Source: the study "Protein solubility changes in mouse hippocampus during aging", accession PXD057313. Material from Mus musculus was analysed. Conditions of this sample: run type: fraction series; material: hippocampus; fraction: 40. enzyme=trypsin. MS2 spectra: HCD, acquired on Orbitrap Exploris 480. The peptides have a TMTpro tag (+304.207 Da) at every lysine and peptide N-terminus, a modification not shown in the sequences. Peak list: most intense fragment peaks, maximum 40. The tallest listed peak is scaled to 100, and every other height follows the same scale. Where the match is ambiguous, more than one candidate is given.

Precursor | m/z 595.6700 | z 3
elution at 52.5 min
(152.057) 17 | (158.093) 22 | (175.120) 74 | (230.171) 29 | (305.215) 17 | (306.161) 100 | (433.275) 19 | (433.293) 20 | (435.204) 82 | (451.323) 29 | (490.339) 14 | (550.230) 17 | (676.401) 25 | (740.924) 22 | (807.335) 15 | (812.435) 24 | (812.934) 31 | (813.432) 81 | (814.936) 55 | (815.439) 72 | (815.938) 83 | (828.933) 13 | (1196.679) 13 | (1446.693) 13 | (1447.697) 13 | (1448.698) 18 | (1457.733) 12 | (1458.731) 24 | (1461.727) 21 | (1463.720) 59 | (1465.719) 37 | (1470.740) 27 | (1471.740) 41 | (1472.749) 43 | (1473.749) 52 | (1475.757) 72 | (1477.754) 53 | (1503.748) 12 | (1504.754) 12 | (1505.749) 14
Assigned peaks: 175.120 (y1) | 306.161 (y2) | 435.204 (y3) | 550.230 (y4) | 807.335 (y6) | 433.275 (b1) | 433.293 (b2++) | 158.093 (y1-NH3) | 305.215 (intact tag)
Hits:
1. QKLQEDEMR (99%)
Modified residues: only the fixed ones
Calculated monoisotopic mass: 1783.9748 Da
Share of listed intensity explained: 26%
Cleavages seen: 7 of 8
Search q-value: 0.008